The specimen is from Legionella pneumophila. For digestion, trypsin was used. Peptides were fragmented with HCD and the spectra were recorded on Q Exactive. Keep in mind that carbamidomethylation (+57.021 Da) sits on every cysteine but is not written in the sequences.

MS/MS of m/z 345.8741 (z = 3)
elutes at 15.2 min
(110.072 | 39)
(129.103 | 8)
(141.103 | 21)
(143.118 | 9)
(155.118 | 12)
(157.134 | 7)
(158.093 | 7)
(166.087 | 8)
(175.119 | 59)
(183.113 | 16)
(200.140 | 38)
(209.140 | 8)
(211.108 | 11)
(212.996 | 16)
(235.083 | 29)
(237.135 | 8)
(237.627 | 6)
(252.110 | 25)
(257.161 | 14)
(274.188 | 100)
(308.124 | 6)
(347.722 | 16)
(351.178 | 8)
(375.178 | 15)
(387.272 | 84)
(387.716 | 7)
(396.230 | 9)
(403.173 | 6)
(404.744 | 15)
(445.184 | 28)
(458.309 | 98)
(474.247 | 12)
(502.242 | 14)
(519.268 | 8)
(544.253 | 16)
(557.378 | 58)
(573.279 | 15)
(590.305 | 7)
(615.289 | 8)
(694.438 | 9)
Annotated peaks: 110.07: Imm-H, 158.09: y1-17, 175.12: y1, 200.14: a2, 209.14: internal HV-28, 211.11: b2-17, 237.14: internal HV, 252.11: internal NH, 257.16: y2-17, 274.19: y2, 347.72: y6^2, 351.18: internal NHV, 387.27: y3, 396.23: y7-17^2, 404.74: y7^2, 458.31: y4, 557.38: y5, 694.44: y6
Ranking:
1) NLNHVAIVR: firm
Molecular formula: C45H78N16O12 | Theoretical neutral mass: 1034.5985 Da | Matched intensity: 69% | Cleavages seen: 7 of 8 | Precursor neutral mass: 1034.600 Da | Order not shown by the fragments: N1-L2